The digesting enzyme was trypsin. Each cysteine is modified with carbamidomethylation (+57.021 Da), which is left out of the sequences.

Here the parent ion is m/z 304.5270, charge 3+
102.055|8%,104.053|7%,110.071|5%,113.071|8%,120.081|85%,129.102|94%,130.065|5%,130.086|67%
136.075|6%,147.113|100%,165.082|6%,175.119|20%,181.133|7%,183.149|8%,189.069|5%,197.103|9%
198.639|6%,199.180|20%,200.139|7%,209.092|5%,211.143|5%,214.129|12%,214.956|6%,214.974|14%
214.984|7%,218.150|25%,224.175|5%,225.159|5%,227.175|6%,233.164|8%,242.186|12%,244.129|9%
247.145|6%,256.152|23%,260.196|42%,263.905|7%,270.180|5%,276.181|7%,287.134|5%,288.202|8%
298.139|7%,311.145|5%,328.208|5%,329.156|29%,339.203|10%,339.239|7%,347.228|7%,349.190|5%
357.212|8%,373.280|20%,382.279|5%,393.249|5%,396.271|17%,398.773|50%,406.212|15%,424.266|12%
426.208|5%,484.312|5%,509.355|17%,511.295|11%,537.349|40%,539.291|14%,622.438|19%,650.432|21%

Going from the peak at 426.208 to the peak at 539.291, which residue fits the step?
The gap is 113.083, which matches leucine or isoleucine (L/I), residue mass 113.084.

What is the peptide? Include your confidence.
DGRPILLK (prob. 99%)

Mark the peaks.
y1 +K 147.113
y2 +L 260.196
y3 +L 373.280
y7++ 398.773
b3 +DGR 329.156
b3++ 165.082
b4 +P 426.208
b5 +I 539.291
y1-H2O 129.102
y1-NH3 130.086
y2-H2O 242.186
b3-H2O 311.145
a5 511.295
int GRPI 424.266

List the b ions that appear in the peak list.
b3, b4 and b5.

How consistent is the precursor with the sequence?
The error is -0.9 ppm relative to the theoretical m/z of 304.5273.

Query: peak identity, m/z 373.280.
m/z 373.280 is assigned as y3, that is, the last 3 residues (LLK), charge 1+.

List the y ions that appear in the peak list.
y1, y2, y3 and y7.